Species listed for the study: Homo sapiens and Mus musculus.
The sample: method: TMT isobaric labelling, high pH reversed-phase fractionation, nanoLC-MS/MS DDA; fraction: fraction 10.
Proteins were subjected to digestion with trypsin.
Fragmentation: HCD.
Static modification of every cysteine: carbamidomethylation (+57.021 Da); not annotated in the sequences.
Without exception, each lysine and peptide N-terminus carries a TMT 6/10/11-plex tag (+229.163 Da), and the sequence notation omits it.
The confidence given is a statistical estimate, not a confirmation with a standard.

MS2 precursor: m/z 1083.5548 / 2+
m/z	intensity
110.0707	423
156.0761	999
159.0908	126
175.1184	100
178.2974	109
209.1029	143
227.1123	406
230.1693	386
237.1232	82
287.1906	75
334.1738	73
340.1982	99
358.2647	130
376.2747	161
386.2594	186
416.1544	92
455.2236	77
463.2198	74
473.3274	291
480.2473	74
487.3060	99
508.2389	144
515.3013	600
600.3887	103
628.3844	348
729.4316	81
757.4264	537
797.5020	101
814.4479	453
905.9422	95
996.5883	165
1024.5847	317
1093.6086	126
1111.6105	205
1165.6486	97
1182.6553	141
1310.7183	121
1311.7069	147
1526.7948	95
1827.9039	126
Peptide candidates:
  GVEIEGPLSAQTNWDIAH | 99%
Elemental formula: C93[13C]4H149N24[15N]O31
Precursor mass error: -0.2 ppm
Explained intensity: 78%
Backbone bonds with an ion: 14 of 17
From protein: Proteasome subunit beta type-4 (Psmb4, P99026)
Termini: one end was not made by the enzyme
Order not shown by the fragments: P7-L8, T12-W14
Labelled peaks:
- y1 +H, 156.0761
- y2 +A, 227.1123
- y3 +I, 340.1982
- y4 +D, 455.2236
- b1 +G, 287.1906
- b2 +V, 386.2594
- b3 +E, 515.3013
- b4 +I, 628.3844
- b5 +E, 757.4264
- b6 +G, 814.4479
- b8 +PL, 1024.5847
- b9 +S, 1111.6105
- b10 +A, 1182.6553
- b11 +Q, 1310.7183
- y2-H2O, 209.1029
- b9-H2O, 1093.6086
- a2, 358.2647
- a3, 487.3060
- a4, 600.3887
- a5, 729.4316
- a8, 996.5883
- internal NWD, 416.1544
- immonium H, 110.0707
- immonium W, 159.0908
- cleaved tag, 230.1693